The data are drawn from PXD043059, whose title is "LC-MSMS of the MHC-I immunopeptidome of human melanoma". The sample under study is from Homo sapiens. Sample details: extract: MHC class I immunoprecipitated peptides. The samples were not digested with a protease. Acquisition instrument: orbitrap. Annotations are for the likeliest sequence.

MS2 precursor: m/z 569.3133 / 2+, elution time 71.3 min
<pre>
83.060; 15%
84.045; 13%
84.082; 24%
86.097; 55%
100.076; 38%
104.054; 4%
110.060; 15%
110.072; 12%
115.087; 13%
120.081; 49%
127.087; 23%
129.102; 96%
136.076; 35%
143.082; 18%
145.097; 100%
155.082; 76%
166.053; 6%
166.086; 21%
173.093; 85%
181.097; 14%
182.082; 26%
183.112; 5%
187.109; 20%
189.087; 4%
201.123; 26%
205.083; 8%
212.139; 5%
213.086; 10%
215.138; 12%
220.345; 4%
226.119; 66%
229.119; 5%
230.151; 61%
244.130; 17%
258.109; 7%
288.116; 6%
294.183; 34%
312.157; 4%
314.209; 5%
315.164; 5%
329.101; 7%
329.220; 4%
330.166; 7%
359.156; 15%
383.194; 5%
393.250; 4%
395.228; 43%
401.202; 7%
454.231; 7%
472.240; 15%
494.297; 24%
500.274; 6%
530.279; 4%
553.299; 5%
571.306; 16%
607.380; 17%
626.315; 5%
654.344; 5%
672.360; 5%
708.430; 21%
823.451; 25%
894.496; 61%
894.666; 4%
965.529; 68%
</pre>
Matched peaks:
| m/z | ion |
|---|---|
| 84.082 | Imm-K-NH3 |
| 86.097 | Imm-L/I |
| 115.087 | AA-CO internal |
| 120.081 | Imm-F |
| 143.082 | AA internal |
| 145.097 | a2 |
| 155.082 | b2-H2O |
| 166.086 | y1 |
| 173.093 | b2 |
| 183.112 | VT-H2O internal |
| 201.123 | VT internal |
| 212.139 | TK-H2O internal |
| 215.138 | TL internal |
| 226.119 | b3-H2O |
| 230.151 | TK internal |
| 244.130 | b3 |
| 258.109 | AAD internal |
| 294.183 | y2 |
| 312.157 | DTL-H2O internal |
| 314.209 | TLV internal |
| 315.164 | b4 |
| 329.220 | VTK internal |
| 330.166 | DTL internal |
| 359.156 | TAAD internal |
| 395.228 | y3 |
| 401.202 | ADTL internal |
| 494.297 | y4 |
| 607.380 | y5 |
| 626.315 | b7-H2O |
| 708.430 | y6 |
| 823.451 | y7 |
| 894.496 | y8 |
| 965.529 | y9 |
Shortlist:
  ATAADTLVTKF	99%
Precursor mass error: +3.8 ppm | Explained intensity: 69% | Backbone bonds with an ion: 9 of 10 | Protein's organism: Homo sapiens | Observed mass: 1136.612 Da